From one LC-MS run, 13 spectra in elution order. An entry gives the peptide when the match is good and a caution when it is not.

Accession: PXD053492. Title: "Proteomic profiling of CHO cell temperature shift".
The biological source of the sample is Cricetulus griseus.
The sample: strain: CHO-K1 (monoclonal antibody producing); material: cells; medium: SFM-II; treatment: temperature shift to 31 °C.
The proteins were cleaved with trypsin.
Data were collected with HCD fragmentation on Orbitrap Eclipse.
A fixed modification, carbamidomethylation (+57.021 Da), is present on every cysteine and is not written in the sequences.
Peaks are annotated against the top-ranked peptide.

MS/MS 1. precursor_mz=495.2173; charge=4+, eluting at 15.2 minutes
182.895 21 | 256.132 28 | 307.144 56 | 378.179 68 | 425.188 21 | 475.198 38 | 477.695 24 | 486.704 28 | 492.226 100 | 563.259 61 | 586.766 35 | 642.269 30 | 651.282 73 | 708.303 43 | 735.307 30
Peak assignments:
mz,ion
307.144,y2 +CK
378.179,y3 +A
492.226,y4 +N
563.259,y5 +A
586.766,b11²⁺
651.282,b12²⁺ +E
708.303,b13²⁺ +N
475.198,y4-NH3
735.307,b14-NH3²⁺
Peptide matches: {"HKDSASEKDSSENANACK": "good"}
Chemical formula: C76H124N26O34S
Share of listed intensity explained: 77%
Cleavages seen: 6 of 17
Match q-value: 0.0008
Order not fixed by the main ion series: H1-S11, C17-K18

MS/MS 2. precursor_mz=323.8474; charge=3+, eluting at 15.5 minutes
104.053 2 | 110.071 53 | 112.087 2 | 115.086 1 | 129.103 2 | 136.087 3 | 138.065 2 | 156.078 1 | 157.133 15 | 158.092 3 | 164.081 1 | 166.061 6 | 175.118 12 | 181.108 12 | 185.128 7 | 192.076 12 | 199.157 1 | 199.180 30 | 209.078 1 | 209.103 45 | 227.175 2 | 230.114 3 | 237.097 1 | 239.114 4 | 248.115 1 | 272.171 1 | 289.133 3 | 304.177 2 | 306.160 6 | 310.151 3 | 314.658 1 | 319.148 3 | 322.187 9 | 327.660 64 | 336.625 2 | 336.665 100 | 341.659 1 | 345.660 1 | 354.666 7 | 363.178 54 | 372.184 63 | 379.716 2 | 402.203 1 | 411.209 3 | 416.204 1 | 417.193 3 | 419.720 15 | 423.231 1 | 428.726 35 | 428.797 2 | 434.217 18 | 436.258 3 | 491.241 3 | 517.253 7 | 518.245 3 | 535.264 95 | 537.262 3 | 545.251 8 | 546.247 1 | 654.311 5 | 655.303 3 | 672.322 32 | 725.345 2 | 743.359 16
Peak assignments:
mz,ion
175.118,y1 +R
306.160,y2 +M
434.217,y3 +Q
535.264,y4 +T
672.322,y5 +H
336.665,y5²⁺
743.359,y6 +A
372.184,y6²⁺
428.726,y7²⁺ +I
227.175,b2 +II
158.092,y1-NH3
289.133,y2-NH3
416.204,y3-H2O
417.193,y3-NH3
517.253,y4-H2O
654.311,y5-H2O
655.303,y5-NH3
327.660,y5-H2O²⁺
725.345,y6-H2O
363.178,y6-H2O²⁺
419.720,y7-H2O²⁺
199.180,a2
157.133,IA-CO internal
181.108,AH-CO internal
185.128,IA internal
209.103,AH internal
230.114,TQ internal
239.114,HT internal
310.151,AHT internal
322.187,IAH internal
423.231,IAHT internal
104.053,immonium M
110.071,immonium H
112.087,immonium R-NH3
Peptide matches: {"IIAHTQMR": "firm"}
Chemical formula: C41H72N14O11S
Share of listed intensity explained: 90%
Cleavages seen: 7 of 7
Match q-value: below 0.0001
Order not fixed by the main ion series: none

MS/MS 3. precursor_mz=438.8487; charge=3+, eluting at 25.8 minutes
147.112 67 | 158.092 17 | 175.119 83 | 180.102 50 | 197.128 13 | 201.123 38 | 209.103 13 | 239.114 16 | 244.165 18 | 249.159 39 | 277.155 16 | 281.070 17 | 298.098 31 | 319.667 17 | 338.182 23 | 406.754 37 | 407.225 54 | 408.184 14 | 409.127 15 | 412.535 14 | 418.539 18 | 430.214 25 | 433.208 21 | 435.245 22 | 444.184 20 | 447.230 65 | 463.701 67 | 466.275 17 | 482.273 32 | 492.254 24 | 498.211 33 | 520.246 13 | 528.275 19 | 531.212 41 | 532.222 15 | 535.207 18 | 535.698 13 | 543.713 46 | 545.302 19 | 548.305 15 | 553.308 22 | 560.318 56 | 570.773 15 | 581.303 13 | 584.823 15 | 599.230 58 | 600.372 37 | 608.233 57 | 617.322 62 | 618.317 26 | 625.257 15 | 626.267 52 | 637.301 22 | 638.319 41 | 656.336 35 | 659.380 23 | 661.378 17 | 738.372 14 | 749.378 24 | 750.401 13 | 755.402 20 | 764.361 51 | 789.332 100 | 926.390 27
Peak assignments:
mz,ion
175.119,y1 +R
338.182,y2 +Y
498.211,y3 +C
626.267,y4 +Q
789.332,y5 +Y
926.390,y6 +H
463.701,y6²⁺
543.713,y7²⁺ +C
608.233,y8²⁺ +E
158.092,y1-NH3
535.207,y7-NH3²⁺
599.230,y8-H2O²⁺
201.123,a2
Peptide matches: {"VECHYQCYR": "firm"}
Chemical formula: C55H79N17O17S2
Share of listed intensity explained: 32%
Cleavages seen: 8 of 8
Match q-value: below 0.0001
Order not fixed by the main ion series: none
Likely also present: KAAQEQVLNASR [z=3] - y4 447.230, b5 528.275, b6 656.336, y6 659.380, b7 755.402

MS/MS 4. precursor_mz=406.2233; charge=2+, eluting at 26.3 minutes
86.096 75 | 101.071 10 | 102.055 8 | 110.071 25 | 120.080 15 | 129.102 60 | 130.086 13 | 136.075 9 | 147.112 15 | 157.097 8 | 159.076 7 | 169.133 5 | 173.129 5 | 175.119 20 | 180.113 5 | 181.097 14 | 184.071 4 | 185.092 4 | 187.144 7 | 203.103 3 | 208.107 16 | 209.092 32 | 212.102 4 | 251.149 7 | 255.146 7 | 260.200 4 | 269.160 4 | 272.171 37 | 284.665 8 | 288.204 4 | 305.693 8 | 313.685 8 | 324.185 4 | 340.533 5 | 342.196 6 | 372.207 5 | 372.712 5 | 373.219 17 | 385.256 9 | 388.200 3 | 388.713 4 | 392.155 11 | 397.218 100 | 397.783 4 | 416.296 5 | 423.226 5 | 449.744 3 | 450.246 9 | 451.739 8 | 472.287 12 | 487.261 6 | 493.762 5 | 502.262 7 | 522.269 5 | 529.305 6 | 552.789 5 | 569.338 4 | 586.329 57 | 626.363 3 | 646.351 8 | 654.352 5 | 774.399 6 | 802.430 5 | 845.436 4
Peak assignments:
mz,ion
175.119,y1 +R
272.171,y2 +P
385.256,y3 +I
472.287,y4 +S
529.305,y5 +G
586.329,y6 +G
342.196,y7²⁺ +P
284.665,y6-H2O²⁺
208.107,b2-H2O
209.092,b2-NH3
522.269,b6-H2O
101.071,a1
255.146,a3
397.218,precursor-H2O²⁺
212.102,PGG internal
86.096,immonium L/I
Peptide matches: {"QPGGSIPR": "firm"}
Chemical formula: C34H58N12O11
Share of listed intensity explained: 51%
Cleavages seen: 7 of 7
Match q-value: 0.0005
Order not fixed by the main ion series: none

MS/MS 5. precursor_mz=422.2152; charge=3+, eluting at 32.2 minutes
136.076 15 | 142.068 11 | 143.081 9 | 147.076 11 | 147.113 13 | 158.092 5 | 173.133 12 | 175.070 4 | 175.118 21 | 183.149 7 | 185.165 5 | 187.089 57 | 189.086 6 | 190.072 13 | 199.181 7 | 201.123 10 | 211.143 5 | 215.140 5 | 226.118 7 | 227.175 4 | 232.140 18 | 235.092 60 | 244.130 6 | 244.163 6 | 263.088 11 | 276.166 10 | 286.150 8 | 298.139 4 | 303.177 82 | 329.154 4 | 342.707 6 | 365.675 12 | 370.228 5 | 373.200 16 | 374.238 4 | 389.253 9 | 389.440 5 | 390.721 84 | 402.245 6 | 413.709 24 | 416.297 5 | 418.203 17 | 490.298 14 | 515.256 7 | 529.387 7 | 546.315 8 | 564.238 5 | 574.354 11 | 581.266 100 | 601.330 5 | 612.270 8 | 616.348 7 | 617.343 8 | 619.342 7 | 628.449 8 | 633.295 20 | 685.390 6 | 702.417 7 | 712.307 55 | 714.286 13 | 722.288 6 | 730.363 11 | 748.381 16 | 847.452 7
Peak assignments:
mz,ion
175.118,y1 +R
276.166,y2 +T
389.253,y3 +L
490.298,y4 +T
619.342,y5 +E
748.381,y6 +E
847.452,y7 +V
175.070,b2 +SS
158.092,y1-NH3
601.330,y5-H2O
730.363,y6-H2O
147.076,a2
Peptide matches: {"SSDKVEETLTR": "good"}
Chemical formula: C51H89N15O22
Share of listed intensity explained: 13%
Cleavages seen: 8 of 10
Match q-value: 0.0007
Order not fixed by the main ion series: D3-K4

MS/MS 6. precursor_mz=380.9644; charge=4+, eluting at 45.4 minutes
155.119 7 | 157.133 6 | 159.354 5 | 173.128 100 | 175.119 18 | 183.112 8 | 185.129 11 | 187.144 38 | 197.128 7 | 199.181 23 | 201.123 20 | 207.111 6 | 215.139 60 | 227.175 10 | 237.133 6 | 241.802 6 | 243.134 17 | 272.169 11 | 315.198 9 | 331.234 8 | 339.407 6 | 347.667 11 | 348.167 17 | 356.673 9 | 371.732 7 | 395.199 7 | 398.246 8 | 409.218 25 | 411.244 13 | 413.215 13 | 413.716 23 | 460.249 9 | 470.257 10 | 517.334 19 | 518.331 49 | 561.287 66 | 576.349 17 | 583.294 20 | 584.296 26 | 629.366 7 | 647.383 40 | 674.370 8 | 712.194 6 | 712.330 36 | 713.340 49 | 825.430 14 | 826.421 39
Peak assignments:
mz,ion
583.294,y4
712.330,y5 +E
356.673,y5²⁺
825.430,y6 +I
413.215,y6²⁺
243.134,b2 +EL
347.667,y5-H2O²⁺
215.139,a2
Peptide matches: {"ELLLNLIEYLCK": "good"}
Chemical formula: C70H117N15O20S
Share of listed intensity explained: 19%
Cleavages seen: 4 of 11
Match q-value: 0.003
Order not fixed by the main ion series: E1-L2, L3-L6, Y9-K12

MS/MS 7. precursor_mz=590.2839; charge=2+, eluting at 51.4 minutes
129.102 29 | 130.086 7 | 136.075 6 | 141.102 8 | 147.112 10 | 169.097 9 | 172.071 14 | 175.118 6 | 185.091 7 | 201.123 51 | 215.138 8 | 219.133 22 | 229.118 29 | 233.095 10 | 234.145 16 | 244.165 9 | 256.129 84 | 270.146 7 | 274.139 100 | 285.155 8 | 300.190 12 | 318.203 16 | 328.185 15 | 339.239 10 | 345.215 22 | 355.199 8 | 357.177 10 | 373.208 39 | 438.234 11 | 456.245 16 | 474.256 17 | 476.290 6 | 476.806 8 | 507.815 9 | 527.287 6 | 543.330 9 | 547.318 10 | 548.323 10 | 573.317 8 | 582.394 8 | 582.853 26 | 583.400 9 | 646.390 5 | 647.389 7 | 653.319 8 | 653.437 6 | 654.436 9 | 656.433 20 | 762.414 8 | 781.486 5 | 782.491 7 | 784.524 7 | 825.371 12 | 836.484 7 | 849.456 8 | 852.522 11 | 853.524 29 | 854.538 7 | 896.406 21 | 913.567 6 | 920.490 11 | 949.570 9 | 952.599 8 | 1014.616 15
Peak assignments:
mz,ion
175.118,y1 +R
476.290,y4 +LTS
547.318,y5 +A
646.390,y6 +V
233.095,a2
Peptide matches: {"EMASDVALTSR": "fair", "EGWFSVTPEK": "speculative"}
The fragments do not clearly separate these candidates.

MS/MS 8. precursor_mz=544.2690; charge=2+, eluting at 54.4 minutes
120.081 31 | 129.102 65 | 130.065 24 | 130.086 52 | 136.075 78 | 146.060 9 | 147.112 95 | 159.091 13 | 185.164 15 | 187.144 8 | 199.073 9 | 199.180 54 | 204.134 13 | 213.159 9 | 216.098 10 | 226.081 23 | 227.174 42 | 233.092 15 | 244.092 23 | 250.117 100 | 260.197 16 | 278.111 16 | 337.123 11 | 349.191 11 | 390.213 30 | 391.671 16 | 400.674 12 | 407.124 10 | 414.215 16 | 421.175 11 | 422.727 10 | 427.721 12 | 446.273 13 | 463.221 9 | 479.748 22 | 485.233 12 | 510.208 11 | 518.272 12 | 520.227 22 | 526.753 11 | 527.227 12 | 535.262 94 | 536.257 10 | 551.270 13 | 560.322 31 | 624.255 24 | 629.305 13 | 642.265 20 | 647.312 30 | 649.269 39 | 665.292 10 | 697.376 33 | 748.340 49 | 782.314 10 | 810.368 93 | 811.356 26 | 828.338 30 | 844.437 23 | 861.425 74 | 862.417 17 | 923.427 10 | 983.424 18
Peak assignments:
mz,ion
147.112,y1 +K
260.197,y2 +L
446.273,y3 +W
560.322,y4 +N
697.376,y5 +H
349.191,y5²⁺
844.437,y6 +F
422.727,y6²⁺
479.748,y7²⁺ +N
244.092,b2 +EN
642.265,b5 +FHN
828.338,b6 +W
129.102,y1-H2O
130.086,y1-NH3
414.215,y6-NH3²⁺
226.081,b2-H2O
510.208,b4-H2O
624.255,b5-H2O
923.427,b7-H2O
216.098,a2
535.262,precursor-H2O²⁺
551.270,HNWL internal
120.081,immonium F
159.091,immonium W
Peptide matches: {"ENFHNWLK": "firm"}
Chemical formula: C51H70N14O13
Share of listed intensity explained: 42%
Cleavages seen: 7 of 7
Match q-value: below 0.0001
Order not fixed by the main ion series: none

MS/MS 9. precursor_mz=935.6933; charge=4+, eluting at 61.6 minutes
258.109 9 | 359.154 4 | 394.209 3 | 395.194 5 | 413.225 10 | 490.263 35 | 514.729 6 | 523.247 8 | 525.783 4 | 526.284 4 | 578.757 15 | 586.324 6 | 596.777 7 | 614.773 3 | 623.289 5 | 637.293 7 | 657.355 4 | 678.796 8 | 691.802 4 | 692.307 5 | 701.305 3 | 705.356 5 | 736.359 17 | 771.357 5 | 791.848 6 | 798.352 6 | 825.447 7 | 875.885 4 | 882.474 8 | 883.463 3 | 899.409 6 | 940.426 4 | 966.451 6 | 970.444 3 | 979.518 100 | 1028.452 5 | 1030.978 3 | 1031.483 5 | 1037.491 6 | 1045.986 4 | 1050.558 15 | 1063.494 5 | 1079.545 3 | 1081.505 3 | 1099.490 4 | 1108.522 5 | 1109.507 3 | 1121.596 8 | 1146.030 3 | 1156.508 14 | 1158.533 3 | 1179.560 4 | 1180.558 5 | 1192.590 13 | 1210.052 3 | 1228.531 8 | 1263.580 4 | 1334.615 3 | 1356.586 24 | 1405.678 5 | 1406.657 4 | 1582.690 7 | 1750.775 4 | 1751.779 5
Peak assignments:
mz,ion
586.324,y6
657.355,y7 +A
825.447,y9 +PA
413.225,y9²⁺
882.474,y10 +G
979.518,y11 +P
490.263,y11²⁺
1050.558,y12 +A
525.783,y12²⁺
1121.596,y13 +A
1079.545,y24²⁺
1192.590,y26²⁺ +PE
1180.558,y37³⁺
771.357,b7
899.409,b9 +GA
970.444,b10 +A
1099.490,b11 +E
1228.531,b12 +E
614.773,b12²⁺
1356.586,b13 +Q
678.796,b13²⁺
1582.690,b15 +PE
791.848,b15²⁺
1750.775,b17 +PA
875.885,b17²⁺
1030.978,b21²⁺
1081.505,b22²⁺ +T
1146.030,b23²⁺ +E
1210.052,b24²⁺ +Q
258.109,EQ internal
359.154,TEQ internal
394.209,PGPAA internal
395.194,PEPA internal
526.284,y12²⁺ M+1
1031.483,b21²⁺ M+1
1751.779,b17 M+1
Peptide matches: {"AEPEKSEGAAEEQPEPAPAAATEQEAAAPGPAAGGEVPK": "firm"}
Chemical formula: C158H247N43O62
Share of listed intensity explained: 68%
Cleavages seen: 20 of 38
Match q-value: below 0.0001
Order not fixed by the main ion series: A1-E2, P3-E7, G8-A9, P14-E15, P16-A17, P18-A21, E25-A26, P31-A32, G34-K39

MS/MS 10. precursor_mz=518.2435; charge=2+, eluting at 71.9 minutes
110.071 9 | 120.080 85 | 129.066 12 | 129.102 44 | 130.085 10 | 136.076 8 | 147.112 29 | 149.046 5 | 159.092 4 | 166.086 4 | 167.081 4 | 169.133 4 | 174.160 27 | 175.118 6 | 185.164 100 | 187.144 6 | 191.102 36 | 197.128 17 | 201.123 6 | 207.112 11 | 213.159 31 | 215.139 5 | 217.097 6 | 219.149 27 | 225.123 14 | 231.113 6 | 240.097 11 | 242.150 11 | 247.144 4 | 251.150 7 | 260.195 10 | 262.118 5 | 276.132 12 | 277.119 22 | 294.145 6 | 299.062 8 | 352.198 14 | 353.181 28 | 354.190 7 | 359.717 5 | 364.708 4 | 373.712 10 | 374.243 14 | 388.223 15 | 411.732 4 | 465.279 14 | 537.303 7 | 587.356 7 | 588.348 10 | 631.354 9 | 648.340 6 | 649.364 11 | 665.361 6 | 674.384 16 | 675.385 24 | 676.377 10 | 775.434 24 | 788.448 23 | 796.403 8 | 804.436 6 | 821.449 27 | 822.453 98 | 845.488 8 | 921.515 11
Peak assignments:
mz,ion
147.112,y1 +K
260.195,y2 +L
537.303,y4 +NY
665.361,y5 +Q
796.403,y6 +M
240.097,b2 +[-17.0265]-QQ
129.102,y1-H2O
130.085,y1-NH3
648.340,y5-NH3
136.076,immonium Y
Peptide matches: {"[-17.0265]-QQMQNYLK": "good"}
Chemical formula: C45H70N12O14S
Share of listed intensity explained: 13%
Cleavages seen: 5 of 7
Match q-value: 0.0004
Order not fixed by the main ion series: Q1-Q2, N5-Y6

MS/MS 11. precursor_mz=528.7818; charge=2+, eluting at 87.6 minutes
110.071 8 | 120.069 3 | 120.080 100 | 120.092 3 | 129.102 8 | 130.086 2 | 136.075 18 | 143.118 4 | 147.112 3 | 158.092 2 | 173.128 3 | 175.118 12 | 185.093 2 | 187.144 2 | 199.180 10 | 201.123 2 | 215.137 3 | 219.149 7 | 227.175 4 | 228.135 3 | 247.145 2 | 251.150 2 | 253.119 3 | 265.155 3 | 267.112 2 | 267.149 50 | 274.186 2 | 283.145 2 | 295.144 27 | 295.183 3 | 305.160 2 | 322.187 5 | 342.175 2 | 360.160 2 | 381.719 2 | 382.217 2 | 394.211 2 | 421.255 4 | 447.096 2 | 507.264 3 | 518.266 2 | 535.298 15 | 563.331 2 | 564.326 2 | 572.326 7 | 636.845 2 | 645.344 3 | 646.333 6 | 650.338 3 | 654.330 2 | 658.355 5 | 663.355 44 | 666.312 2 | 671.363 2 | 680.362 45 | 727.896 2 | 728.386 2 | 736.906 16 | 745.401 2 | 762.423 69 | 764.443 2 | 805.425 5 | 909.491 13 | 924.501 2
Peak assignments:
mz,ion
175.118,y1 +R
322.187,y2 +F
421.255,y3 +V
535.298,y4 +N
663.355,y5 +Q
762.423,y6 +V
381.719,y6²⁺
909.491,y7 +F
295.144,b2 +FF
394.211,b3 +V
158.092,y1-NH3
305.160,y2-NH3
518.266,y4-NH3
646.333,y5-NH3
745.401,y6-NH3
267.149,a2
219.149,FV-CO internal
228.135,VQ internal
247.145,FV internal
342.175,VQN internal
120.080,immonium F
Peptide matches: {"FFVQNVFR": "firm"}
Chemical formula: C52H73N13O11
Share of listed intensity explained: 64%
Cleavages seen: 7 of 7
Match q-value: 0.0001
Order not fixed by the main ion series: none

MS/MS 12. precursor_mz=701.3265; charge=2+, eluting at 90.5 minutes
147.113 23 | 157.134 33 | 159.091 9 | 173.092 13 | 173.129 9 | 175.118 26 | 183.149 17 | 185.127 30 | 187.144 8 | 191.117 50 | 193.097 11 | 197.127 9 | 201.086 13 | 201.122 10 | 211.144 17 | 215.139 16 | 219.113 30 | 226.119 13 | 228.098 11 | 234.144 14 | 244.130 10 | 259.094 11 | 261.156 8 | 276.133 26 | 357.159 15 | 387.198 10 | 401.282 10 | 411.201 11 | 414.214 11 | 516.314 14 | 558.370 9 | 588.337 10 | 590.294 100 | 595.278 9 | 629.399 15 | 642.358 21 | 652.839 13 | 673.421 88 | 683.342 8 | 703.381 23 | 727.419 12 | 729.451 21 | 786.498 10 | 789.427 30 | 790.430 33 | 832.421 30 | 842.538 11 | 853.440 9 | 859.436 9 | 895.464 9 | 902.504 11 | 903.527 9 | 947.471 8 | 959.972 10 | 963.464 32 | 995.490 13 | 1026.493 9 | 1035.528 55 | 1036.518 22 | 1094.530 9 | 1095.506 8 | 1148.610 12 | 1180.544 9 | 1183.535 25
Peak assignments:
mz,ion
147.113,y1 +K
234.144,y2 +S
590.294,y5 +PCV
703.381,y6 +I
832.421,y7 +E
963.464,y8 +M
1183.535,y10 +GY
219.113,b2 +AF
276.133,b3 +G
191.117,a2
357.159,PCV internal
Peptide matches: {"AFGYMEIPCVSK": "firm"}
Chemical formula: C63H96N14O18S2
Share of listed intensity explained: 31%
Cleavages seen: 8 of 11
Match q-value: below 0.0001
Order not fixed by the main ion series: A1-F2, P8-V10

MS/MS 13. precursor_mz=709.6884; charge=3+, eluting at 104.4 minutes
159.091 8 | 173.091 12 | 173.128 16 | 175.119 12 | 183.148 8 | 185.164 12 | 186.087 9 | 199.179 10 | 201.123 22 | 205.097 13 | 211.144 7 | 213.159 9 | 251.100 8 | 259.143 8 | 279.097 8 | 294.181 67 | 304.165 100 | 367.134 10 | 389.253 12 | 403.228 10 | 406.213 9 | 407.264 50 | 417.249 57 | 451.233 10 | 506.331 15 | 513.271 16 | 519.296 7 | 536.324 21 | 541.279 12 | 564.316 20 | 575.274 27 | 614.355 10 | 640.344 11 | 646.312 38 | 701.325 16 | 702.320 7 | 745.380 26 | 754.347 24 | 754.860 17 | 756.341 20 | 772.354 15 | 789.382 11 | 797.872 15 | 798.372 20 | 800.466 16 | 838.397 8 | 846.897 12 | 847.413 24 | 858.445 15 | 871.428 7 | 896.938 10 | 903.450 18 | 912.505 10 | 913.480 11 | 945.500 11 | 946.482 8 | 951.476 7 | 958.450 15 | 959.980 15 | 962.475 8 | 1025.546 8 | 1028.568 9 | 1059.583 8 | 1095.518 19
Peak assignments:
mz,ion
175.119,y1 +R
304.165,y2 +E
403.228,y3 +V
575.274,y5 +GD
646.312,y6 +A
745.380,y7 +V
945.500,y9 +SL
186.087,b2 +NA
756.341,b7
962.475,y18-H2O²⁺
Peptide matches: {"NAAEEQLPSELSLVAGDVER": "good"}
Chemical formula: C89H147N25O35
Share of listed intensity explained: 24%
Cleavages seen: 9 of 19
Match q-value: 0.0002
Order not fixed by the main ion series: N1-A2, A3-L7, P8-L11, S12-L13, G16-D17